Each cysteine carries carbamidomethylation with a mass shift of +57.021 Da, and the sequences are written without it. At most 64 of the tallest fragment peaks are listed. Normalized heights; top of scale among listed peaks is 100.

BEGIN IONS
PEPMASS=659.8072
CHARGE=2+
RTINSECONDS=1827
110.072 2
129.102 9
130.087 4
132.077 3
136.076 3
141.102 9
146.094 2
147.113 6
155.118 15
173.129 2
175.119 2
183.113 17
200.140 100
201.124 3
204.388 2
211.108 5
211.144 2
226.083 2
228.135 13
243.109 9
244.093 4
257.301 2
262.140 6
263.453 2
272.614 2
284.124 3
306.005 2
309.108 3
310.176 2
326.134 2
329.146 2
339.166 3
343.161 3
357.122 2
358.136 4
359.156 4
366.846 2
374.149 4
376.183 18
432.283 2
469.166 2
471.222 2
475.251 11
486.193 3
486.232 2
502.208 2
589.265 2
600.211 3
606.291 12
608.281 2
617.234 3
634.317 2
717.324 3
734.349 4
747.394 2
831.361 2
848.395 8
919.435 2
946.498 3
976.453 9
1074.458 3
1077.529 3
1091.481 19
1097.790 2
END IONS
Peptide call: NIDGANQMVNDK, 0.99
Chemical formula: C52H87N17O21S; Calculated monoisotopic mass: 1317.5983 Da; Precursor error: +1.2 ppm; Share of listed intensity explained: 71%; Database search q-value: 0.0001; Observed mass: 1317.600 Da; Stretches of unproven order: N1-I2
Identified fragments: 129.102: y(1)-H2O; 130.087: y(1)-NH3; 147.113: y(1); 200.140: a(2); 211.108: b(2)-NH3; 228.135: b(2); 243.109: internal NQ; 244.093: internal DGA; 262.140: y(2); 326.134: b(3)-NH3; 329.146: internal VND; 343.161: b(3); 358.136: internal DGAN; 359.156: y(3)-NH3; 374.149: internal NQM; 376.183: y(3); 471.222: b(5); 475.251: y(4); 589.265: y(5)-NH3; 606.291: y(5); 717.324: y(6)-NH3; 734.349: y(6); 831.361: y(7)-NH3; 848.395: y(7); 919.435: y(8); 976.453: y(9); 1074.458: y(10)-NH3; 1091.481: y(10)

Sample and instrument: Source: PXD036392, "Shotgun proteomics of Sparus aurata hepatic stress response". The sample was taken from Sparus aurata. Sample conditions: material: liver; trial: overcrowding; time: 54 days. The enzyme used for digestion was trypsin. Run on Q Exactive.